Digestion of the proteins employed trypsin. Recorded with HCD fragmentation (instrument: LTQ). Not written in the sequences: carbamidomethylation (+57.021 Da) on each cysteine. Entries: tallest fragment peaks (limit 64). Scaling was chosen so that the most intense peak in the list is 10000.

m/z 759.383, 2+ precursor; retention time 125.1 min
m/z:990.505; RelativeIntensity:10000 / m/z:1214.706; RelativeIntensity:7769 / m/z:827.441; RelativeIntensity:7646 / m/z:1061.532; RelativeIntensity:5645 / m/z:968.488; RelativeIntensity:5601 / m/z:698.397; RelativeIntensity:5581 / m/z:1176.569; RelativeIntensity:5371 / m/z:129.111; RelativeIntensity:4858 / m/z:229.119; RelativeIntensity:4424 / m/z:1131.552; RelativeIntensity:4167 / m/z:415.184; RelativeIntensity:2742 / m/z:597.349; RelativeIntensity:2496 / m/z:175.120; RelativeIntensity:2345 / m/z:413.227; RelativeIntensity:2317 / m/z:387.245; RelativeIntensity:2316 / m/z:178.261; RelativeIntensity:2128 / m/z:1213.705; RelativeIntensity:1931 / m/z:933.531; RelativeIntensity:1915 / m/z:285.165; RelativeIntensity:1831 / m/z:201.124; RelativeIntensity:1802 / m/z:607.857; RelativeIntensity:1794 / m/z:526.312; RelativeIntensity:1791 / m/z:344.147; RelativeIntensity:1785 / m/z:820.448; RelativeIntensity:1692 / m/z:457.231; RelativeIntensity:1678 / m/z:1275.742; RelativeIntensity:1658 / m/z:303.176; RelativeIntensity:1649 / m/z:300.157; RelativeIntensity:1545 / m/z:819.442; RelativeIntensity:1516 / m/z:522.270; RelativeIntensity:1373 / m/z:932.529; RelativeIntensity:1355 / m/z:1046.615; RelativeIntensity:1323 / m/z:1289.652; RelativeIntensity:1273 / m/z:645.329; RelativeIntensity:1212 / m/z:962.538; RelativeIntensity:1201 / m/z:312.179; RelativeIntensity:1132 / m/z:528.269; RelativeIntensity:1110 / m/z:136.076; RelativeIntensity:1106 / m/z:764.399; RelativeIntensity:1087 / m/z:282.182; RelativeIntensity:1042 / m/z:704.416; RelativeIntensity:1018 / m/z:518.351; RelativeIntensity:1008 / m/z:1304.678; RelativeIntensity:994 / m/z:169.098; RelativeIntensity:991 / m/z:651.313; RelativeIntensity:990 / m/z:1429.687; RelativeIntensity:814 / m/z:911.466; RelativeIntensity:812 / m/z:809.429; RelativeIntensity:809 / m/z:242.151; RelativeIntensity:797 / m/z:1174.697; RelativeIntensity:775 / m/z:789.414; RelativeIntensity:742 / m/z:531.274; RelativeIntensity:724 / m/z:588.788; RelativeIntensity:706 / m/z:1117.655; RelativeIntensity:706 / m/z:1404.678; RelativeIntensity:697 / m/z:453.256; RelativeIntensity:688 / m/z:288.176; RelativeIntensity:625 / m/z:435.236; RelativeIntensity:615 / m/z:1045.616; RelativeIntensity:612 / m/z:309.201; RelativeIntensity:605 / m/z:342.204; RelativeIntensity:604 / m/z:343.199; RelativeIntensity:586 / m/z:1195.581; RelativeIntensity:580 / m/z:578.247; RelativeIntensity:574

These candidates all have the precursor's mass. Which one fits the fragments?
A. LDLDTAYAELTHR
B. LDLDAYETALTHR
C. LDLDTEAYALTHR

B: LDLDAYETALTHR. b and y ions matched: 14 for A, 19 for B and 15 for C.

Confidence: very high
Labelled peaks: 136.076 (imm. Y), 175.120 (y1), 201.124 (a2), 229.119 (b2), 300.157 (int LDA), 312.179 (y2), 342.204 (b3), 344.147 (int DLD), 413.227 (y3), 415.184 (int DLDA), 457.231 (b4), 522.270 (y9-H2O++), 526.312 (y4), 528.269 (b5), 531.274 (y9++), 588.788 (y10++), 597.349 (y5), 645.329 (y11++), 698.397 (y6), 809.429 (y7-H2O), 827.441 (y7), 990.505 (y8), 1061.532 (y9), 1176.569 (y10), 1289.652 (y11), 1404.678 (y12)